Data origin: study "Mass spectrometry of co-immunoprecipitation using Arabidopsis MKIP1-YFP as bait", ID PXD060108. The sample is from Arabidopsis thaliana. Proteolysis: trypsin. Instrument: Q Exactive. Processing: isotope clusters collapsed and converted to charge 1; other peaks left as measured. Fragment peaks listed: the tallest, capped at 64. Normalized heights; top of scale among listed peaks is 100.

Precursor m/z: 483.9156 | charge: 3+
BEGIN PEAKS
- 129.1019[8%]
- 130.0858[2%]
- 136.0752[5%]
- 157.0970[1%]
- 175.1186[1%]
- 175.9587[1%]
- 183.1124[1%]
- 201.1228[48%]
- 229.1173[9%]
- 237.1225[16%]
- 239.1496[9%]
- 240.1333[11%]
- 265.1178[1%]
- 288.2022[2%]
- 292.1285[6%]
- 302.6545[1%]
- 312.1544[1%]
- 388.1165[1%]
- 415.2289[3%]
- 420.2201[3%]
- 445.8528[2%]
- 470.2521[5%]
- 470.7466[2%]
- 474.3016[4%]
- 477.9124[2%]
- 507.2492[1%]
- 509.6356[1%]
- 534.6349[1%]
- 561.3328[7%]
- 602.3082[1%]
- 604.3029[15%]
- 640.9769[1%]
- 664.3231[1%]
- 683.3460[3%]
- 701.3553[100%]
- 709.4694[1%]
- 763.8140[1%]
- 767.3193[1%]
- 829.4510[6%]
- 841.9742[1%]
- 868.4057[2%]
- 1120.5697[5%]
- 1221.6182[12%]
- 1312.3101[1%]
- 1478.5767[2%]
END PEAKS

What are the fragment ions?
y7 at 701.3553, a2 at 201.1228, int TY-CO at 237.1225, y6 at 604.3029, y11 at 1221.6182, b2 at 229.1173, y8 at 829.4510, int YQ at 292.1285, y10 at 1120.5697, y9-H2O^2 at 470.2521, immonium Y at 136.0752, y8^2 at 415.2289, y4 at 420.2201, y7-H2O at 683.3460, y9-NH3^2 at 470.7466, p-H2O^3 at 477.9124, int TY at 265.1178, y11-H2O^2 at 602.3082, y1 at 175.1186, b3-H2O at 312.1544, y6^2 at 302.6545, y5 at 507.2492

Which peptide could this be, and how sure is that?
DLTYQKPPSSSAR [confident, 99%]